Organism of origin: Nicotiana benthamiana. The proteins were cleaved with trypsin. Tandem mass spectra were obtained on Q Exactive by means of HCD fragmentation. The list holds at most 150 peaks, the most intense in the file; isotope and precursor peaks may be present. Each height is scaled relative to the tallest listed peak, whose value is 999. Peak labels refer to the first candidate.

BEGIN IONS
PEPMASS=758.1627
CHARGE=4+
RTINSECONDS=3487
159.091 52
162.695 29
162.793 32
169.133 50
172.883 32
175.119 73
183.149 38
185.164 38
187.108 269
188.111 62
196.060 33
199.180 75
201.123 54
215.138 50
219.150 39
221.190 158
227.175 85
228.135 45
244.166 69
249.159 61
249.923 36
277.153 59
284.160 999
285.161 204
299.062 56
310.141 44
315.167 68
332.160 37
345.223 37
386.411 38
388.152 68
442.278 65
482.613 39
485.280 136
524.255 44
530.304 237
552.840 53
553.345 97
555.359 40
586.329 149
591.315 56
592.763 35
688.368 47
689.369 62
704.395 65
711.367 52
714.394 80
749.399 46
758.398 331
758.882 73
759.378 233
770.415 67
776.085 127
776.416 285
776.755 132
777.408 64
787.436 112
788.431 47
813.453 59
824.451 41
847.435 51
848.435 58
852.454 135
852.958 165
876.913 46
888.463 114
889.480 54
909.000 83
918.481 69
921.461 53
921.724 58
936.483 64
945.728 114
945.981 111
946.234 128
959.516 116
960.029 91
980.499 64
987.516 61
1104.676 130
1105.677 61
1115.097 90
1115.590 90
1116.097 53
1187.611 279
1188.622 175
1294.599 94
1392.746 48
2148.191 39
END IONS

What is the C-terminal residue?
R (arginine).

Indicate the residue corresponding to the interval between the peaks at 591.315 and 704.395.
Subtraction gives 113.080, which matches the residue mass of leucine or isoleucine (L/I) (113.084).

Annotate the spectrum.
175.119: y1 +R; 345.223: y3 +VA; 530.304: y5 +GQ; 787.436: y8 +GSI; 482.613: y13+++; 852.454: y15++ +EE; 909.000: y16++ +I; 959.516: y17++ +T; 1115.097: y20++ +PDV; 776.085: y21+++ +P; 277.153: b2 +IY; 591.315: b5 +ISN; 704.395: b6 +L; 1392.746: b25++; 770.415: y8-NH3; 249.159: a2; 310.141: PPD internal; 315.167: ISN internal; 776.416: y21+++ 13C; 776.755: y21+++ 13C2; 852.958: y15++ 13C; 1115.590: y20++ 13C; 1116.097: y20++ 13C2

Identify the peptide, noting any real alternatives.
IYISNLPPDVTIEELRELFGSIGQVAR
ID confidence: 99%

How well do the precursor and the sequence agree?
Theoretical m/z = 758.1631, thus error = -0.5 ppm.

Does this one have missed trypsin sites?
1, namely after R16.

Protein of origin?
Transcription initiation factor TFIID subunit 15b (LOC104237606, A0A1U7XGT1, Nicotiana sylvestris), residues 323 to 349 (not unique: other genes encoding it, 2).

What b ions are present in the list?
b2, b5, b6 and b25.